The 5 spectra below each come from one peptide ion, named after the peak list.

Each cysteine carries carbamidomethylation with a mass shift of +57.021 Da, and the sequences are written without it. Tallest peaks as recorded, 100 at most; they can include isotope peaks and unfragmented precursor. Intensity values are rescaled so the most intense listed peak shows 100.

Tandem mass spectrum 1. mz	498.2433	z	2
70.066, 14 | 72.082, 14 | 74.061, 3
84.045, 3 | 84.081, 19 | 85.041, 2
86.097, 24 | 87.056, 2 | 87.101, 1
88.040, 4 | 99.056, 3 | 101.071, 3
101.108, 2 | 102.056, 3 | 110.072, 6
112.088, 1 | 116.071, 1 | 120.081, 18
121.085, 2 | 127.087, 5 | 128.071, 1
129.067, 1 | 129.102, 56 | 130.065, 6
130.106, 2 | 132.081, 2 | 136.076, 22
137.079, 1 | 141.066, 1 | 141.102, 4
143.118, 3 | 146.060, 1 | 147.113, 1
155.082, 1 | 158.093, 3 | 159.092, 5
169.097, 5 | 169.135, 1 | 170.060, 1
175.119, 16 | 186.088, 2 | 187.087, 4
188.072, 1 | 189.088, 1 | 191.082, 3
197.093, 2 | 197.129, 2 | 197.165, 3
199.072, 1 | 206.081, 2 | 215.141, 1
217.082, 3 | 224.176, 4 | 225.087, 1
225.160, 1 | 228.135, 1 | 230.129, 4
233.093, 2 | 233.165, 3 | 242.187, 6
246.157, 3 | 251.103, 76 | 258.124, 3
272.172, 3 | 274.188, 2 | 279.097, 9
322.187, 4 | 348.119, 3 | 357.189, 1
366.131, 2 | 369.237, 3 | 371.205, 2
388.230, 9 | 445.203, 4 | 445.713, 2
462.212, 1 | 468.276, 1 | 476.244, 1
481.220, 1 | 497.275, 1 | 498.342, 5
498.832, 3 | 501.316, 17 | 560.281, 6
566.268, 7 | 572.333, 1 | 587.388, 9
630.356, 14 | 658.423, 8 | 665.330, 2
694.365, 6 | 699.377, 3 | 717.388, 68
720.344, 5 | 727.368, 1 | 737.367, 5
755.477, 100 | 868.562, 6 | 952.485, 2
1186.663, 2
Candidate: DYSEINVR
ID confidence: very high
Runners-up: nothing close
Explained peaks: 72.082 [imm(V)] | 84.045 [imm(E-18)] | 86.097 [imm(L/I)] | 87.056 [imm(N)] | 87.101 [imm(L/I) isotope] | 88.040 [a1] | 102.056 [imm(E)] | 112.088 [imm(R-17)] | 136.076 [imm(Y)] | 137.079 [imm(Y) isotope] | 158.093 [y1-17] | 175.119 [y1] | 189.088 [int. SE-28] | 199.072 [int. SE-18] | 217.082 [int. SE] | 228.135 [int. IN] | 251.103 [a2] | 274.188 [y2] | 279.097 [b2] | 348.119 [b3-18] | 366.131 [b3] | 371.205 [y3-17] | 388.230 [y3] | 501.316 [y4] | 630.356 [y5] | 699.377 [y6-18] | 717.388 [y6]

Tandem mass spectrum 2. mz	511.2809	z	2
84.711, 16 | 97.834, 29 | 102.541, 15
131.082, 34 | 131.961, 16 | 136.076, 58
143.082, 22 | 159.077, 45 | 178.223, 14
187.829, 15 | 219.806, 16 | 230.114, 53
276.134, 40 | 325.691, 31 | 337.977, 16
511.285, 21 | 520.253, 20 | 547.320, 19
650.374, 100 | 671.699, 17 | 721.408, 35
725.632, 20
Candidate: SAAAAPLHQR
ID confidence: high
Runners-up: nothing close
Explained peaks: 131.082 [a2] | 143.082 [int. AA] | 159.077 [b2] | 230.114 [b3] | 325.691 [y5^2] | 511.285 [precursor^2] | 650.374 [y5] | 721.408 [y6]

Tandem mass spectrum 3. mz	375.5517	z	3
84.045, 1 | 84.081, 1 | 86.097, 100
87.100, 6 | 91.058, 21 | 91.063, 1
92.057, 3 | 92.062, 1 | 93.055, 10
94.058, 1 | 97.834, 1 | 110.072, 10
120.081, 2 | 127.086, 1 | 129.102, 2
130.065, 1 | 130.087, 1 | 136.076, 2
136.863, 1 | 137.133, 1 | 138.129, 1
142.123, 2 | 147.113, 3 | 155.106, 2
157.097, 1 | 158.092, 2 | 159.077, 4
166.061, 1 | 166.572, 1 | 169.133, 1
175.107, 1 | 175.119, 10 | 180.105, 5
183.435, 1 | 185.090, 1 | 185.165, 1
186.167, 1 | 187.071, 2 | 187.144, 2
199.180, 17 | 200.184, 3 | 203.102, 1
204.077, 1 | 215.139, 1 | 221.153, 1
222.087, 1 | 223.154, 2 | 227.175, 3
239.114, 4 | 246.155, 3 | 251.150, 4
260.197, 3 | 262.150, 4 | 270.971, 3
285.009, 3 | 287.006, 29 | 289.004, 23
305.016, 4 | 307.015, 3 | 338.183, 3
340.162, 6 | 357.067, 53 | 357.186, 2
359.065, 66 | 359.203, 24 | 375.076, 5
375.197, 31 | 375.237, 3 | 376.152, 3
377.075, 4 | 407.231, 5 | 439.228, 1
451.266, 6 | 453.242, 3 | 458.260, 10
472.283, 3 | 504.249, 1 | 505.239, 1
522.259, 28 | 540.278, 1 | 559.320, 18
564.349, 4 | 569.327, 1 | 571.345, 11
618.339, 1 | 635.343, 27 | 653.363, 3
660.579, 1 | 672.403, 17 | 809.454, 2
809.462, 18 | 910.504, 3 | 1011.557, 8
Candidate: LTTHLSIPSR
ID confidence: very high
Runners-up: nothing close
Explained peaks: 86.097 [imm(L/I)] | 87.100 [imm(L/I) isotope] | 110.072 [imm(H)] | 157.097 [int. PS-28] | 158.092 [y1-17] | 175.107 [int. TT-28] | 175.119 [y1] | 180.105 [y3^2] | 185.090 [int. PS] | 187.144 [a2] | 203.102 [int. TT] | 215.139 [b2] | 223.154 [int. HL-28] | 239.114 [int. TH] | 251.150 [int. HL] | 262.150 [y2] | 338.183 [int. HLS] | 340.162 [int. TTH] | 359.203 [y3] | 439.228 [int. THLS] | 451.266 [int. HLSI] | 453.242 [b4] | 472.283 [y4] | 559.320 [y5] | 653.363 [b6] | 672.403 [y6] | 809.462 [y7] | 910.504 [y8] | 1011.557 [y9]

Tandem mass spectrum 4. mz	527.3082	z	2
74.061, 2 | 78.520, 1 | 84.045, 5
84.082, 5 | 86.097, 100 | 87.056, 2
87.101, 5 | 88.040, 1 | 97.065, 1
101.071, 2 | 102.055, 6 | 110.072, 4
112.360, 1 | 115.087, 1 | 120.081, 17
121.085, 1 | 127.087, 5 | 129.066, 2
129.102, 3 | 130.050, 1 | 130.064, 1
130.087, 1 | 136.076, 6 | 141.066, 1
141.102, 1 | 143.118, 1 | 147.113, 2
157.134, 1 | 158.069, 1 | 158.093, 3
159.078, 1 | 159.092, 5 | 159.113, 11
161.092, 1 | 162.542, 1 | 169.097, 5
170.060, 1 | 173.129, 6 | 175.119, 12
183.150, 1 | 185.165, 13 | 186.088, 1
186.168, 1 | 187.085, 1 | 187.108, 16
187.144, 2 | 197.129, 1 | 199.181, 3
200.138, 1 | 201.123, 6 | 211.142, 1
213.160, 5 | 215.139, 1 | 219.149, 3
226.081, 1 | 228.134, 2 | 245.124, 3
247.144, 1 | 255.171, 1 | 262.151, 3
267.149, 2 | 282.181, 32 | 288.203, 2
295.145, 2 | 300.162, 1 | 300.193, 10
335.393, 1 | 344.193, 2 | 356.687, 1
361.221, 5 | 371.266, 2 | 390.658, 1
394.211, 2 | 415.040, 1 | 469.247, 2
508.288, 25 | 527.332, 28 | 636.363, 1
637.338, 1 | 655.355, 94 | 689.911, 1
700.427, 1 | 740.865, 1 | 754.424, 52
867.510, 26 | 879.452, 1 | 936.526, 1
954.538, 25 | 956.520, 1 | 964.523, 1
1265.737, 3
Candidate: VSLVFFVSR
ID confidence: very high
Runners-up: nothing close
Explained peaks: 86.097 [imm(L/I)] | 87.101 [imm(L/I) isotope] | 120.081 [imm(F)] | 121.085 [imm(F) isotope] | 158.093 [y1-17] | 159.113 [a2] | 169.097 [b2-18] | 173.129 [int. SL-28] | 175.119 [y1] | 185.165 [int. LV-28] | 186.168 [int. LV-28 isotope] | 187.108 [b2] | 201.123 [int. SL] | 213.160 [int. LV] | 219.149 [int. VF-28] | 245.124 [y2-17] | 247.144 [int. VF] | 262.151 [y2] | 267.149 [int. FF-28] | 282.181 [b3-18] | 295.145 [int. FF] | 300.193 [b3] | 344.193 [y3-17] | 361.221 [y3] | 394.211 [int. VFF] | 508.288 [y4] | 655.355 [y5] | 754.424 [y6] | 867.510 [y7] | 936.526 [y8-18] | 954.538 [y8]

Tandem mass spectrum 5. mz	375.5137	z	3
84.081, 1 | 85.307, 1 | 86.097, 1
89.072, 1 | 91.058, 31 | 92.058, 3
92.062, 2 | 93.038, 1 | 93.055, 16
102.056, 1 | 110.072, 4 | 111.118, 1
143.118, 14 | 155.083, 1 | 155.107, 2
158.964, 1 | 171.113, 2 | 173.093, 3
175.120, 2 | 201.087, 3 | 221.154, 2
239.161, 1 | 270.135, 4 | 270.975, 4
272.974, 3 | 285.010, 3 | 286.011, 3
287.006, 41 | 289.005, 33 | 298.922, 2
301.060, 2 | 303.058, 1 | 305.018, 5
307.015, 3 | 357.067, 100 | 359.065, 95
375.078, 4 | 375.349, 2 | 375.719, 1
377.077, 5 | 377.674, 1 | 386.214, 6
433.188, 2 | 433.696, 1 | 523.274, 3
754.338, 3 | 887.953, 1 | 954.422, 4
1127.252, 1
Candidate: AVAEACHPNR
ID confidence: high
Runners-up: nothing close
Explained peaks: 102.056 [imm(E)] | 110.072 [imm(H)] | 143.118 [a2] | 171.113 [b2] | 175.120 [y1] | 377.674 [y6^2] | 386.214 [y3] | 433.188 [y7-18^2] | 523.274 [y4] | 754.338 [y6] | 954.422 [y8]

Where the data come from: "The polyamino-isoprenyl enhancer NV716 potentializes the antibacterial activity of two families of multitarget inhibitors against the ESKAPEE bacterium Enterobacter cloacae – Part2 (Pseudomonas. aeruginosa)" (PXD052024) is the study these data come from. Sample organism: Pseudomonas aeruginosa BWHPSA046. Digestion was done with trypsin. Run on Q Exactive Plus. Fragment m/z values are singly charged equivalents where a charge could be assigned, and as recorded otherwise.